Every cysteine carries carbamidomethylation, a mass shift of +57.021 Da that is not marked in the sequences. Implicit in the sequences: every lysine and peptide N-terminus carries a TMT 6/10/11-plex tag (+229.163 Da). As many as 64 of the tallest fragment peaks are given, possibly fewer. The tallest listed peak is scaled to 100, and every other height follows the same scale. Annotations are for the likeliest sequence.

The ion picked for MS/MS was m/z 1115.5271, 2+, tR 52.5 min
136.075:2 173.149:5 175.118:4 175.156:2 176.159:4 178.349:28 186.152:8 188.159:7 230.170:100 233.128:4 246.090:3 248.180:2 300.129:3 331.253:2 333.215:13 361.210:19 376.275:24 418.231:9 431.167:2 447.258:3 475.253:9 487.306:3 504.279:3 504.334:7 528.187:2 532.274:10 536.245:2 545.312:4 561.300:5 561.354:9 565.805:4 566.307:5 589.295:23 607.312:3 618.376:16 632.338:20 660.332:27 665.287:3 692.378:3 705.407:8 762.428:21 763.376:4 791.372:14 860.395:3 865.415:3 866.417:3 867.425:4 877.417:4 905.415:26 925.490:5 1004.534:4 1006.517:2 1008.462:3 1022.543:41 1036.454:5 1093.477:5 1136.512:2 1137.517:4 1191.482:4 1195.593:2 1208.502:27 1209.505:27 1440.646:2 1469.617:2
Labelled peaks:
- cleaved tag, 230.170
- y8, 1022.543
- b6, 660.332
- b11 13C, 1209.505
- b11, 1208.502
- b8, 905.415
- y1, 376.275
- b5, 589.295
- y6, 762.428
- a6, 632.338
- b1, 361.210
- y4, 618.376
- b7, 791.372
- a1, 333.215
- b4, 532.274
- b3, 475.253
- y3, 561.354
- b2, 418.231
- y5, 705.407
- y2, 504.334
- b10, 1093.477
- a5, 561.300
- y7, 925.490
- b9, 1036.454
- b11-NH3, 1191.482
- a7, 763.376
- y8-H2O, 1004.534
- a8, 877.417
- a3, 447.258
- a4, 504.279
- int. MN, 246.090
- y2-NH3, 487.306
- a9, 1008.462
- imm. Y, 136.075
Sequences that fit:
1. MGGGGAMNMGDPYGSGGQK	almost certain
PTMs: only the fixed ones; Elemental formula: C86[13C]8H150N24[15N]2O30S3; Calculated monoisotopic mass: 2229.0382 Da; Intensity explained: 80%; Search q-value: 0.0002; From protein: Splicing factor, proline- and glutamine-rich (SFPQ, P23246); Neutral mass: 2229.040 Da; Order taken from the database: none

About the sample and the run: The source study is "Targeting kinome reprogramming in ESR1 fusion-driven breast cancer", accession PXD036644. Organisms in this study: Homo sapiens and Mus musculus. Conditions of this sample: material: patient-derived xenograft tumor; clinical group: ER-positive breast cancer; fraction: 04. Protein cleavage by trypsin. Spectra were acquired by HCD fragmentation; the instrument was LTQ Orbitrap.